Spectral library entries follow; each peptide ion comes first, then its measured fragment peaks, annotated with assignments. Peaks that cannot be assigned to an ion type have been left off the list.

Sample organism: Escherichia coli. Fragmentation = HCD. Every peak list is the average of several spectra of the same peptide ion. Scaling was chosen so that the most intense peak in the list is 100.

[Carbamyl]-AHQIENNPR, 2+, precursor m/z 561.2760
110.072 75 immonium H
158.092 44 y1-NH3
175.120 22 y1
224.114 9 a2
252.109 56 b2
255.145 14 y2-NH3
266.125 16 int(HQ)
272.171 19 y2
363.140 12 b3-NH3
380.168 29 b3
426.719 9 y7-H2O++
504.254 60 y8++
552.764 15 precursor-NH3++
629.300 44 y5
742.383 91 y6
852.430 16 y7-H2O
853.419 25 y7-NH3
870.442 100 y7
Certainty: confident

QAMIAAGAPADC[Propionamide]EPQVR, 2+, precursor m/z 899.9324
101.071 7 a1
104.053 16 immonium M
172.108 10 a2
175.119 14 y1
182.092 12 b2-H2O
183.077 4 b2-NH3
185.128 4 int(IA)
203.085 6 int(AM)
271.140 12 int(AAGA)
284.124 4 int(PAD)
303.148 5 a3
313.133 12 b3-H2O
313.187 5 int(IAAG)
314.116 10 b3-NH3
331.143 55 b3
416.232 4 a4
426.216 8 b4-H2O
427.201 17 b4-NH3
444.227 8 b4
482.272 8 y4-NH3
497.253 6 b5-H2O
498.238 14 b5-NH3
499.299 35 y4
543.257 9 y9++
569.279 4 b6-NH3
586.301 3 b6
626.297 5 b7-NH3
643.321 4 b7
696.348 4 b8-H2O
714.359 3 b8
802.387 34 y6
890.925 6 precursor-H2O++
917.412 6 y7
988.448 3 y8
1067.486 5 y9-H2O
1068.481 6 y9-NH3
1085.504 100 y9
1156.541 14 y10
1213.563 50 y11
1284.601 34 y12
1355.637 38 y13
1468.719 9 y14
Certainty: confident

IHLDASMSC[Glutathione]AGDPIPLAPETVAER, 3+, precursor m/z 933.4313
223.155 3 a2
251.150 21 b2
364.234 8 b3
436.727 3 y8++
437.222 1 y8++ M+1
479.261 3 b4
541.796 21 y10++
550.297 4 b5
575.314 3 y5
637.328 3 b6
750.357 3 b7-H2O
753.786 4 b12++
768.371 3 b7
801.410 40 y7
802.424 13 y7 M+1
855.403 3 b8
858.855 4 b14++
872.447 20 y8
985.530 7 y9
1082.583 100 y10
1195.662 2 y11
1292.720 14 y12
1488.563 3 b12-H2O
1506.562 9 b12
1716.709 8 b14
Certainty: confident

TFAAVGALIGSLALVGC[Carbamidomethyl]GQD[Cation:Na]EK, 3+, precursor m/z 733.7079
101.071 9 immonium Q
102.055 5 immonium E
120.081 28 immonium F
129.102 12 y1-H2O
130.086 9 y1-NH3
143.082 3 int(AA)
147.113 14 y1
157.097 4 int(VG)
201.124 4 int(SL)
219.113 6 int(FA)
221.129 100 a2
249.124 46 b2
276.156 7 y2
290.150 4 int(FAA)
302.151 3 b3-H2O
320.160 32 b3
391.195 9 b4
678.322 4 y13++
815.298 7 y7
855.427 6 y17++
914.374 5 y8
976.001 4 y20++
1027.451 4 y9
1080.484 6 y10-H2O
1098.480 7 y10
1211.571 5 y11
1355.623 23 y13
1468.708 10 y14
Certainty: confident

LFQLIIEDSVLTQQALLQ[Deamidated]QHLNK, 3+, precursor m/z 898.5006
101.071 68 immonium Q
110.071 40 immonium H
120.081 79 immonium F
129.102 27 y1-H2O
147.113 25 y1
233.165 64 a2
261.159 60 b2
355.233 28 int(QLI)
374.244 14 y3
389.219 100 b3
431.181 14 int(EDSV)
502.305 25 b4
511.299 26 y4
639.351 14 y5
881.493 14 y7
994.576 16 y8
1065.619 15 y9
1422.791 18 y12
1535.904 14 y13
Certainty: fairly confident
Next best: LFQLIIEDSVLTQQALLQQ[Deamidated]HLNK [doubtful]